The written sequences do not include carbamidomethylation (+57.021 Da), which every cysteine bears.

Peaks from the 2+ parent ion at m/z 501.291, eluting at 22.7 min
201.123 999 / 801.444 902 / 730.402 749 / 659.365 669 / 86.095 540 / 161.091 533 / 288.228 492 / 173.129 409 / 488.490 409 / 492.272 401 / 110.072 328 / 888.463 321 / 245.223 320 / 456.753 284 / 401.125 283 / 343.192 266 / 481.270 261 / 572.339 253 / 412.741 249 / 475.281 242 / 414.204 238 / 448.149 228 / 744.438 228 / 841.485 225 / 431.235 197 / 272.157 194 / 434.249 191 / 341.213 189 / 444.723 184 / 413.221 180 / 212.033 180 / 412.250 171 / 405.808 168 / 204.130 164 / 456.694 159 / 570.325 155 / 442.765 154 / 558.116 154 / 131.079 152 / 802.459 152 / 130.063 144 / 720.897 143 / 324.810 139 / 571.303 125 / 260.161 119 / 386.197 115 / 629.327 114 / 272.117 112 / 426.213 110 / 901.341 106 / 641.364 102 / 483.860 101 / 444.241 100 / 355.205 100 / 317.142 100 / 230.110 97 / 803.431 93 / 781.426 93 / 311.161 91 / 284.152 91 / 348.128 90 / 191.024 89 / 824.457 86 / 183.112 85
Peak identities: 161.091 y(2); 260.161 y(3); 444.241 y(5); 572.339 y(6); 659.365 y(7); 730.402 y(8); 801.444 y(9); 888.463 y(10); 201.123 b(2); 272.157 b(3); 343.192 b(4); 841.485 b(9); 456.753 b(10) 2+; 641.364 y(7)-H2O; 183.112 b(2)-H2O; 824.457 b(9)-NH3; 173.129 a(2); 492.272 p-H2O 2+; 230.110 SAA internal; 317.142 SAAS internal; 412.250 KPSV internal; 86.095 imm(L/I)
Top candidate: LSAASKPSVAA
Chance of being right: 90%
Modifications: none | Molecular formula: C43H76N12O15 | Calculated monoisotopic mass: 1000.5553 Da | Matched intensity: 50% | Bonds covered: 9 of 10 | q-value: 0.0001 | Protein match: non-specific serine/threonine protein kinase (L484_012739, W9RID5) | Residues: 580-590 | Precursor neutral mass: 1000.567 Da

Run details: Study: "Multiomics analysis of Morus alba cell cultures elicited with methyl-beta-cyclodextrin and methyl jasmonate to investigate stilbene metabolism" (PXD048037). The analysed material came from Morus alba. Experimental condition: material: suspension culture cells; extract: total protein, phenol extraction, tryptic digest. Enzymatic digestion was performed using trypsin. The mass spectrometer used was 6550 iFunnel Q-TOF LC/MS, with CID as the fragmentation method.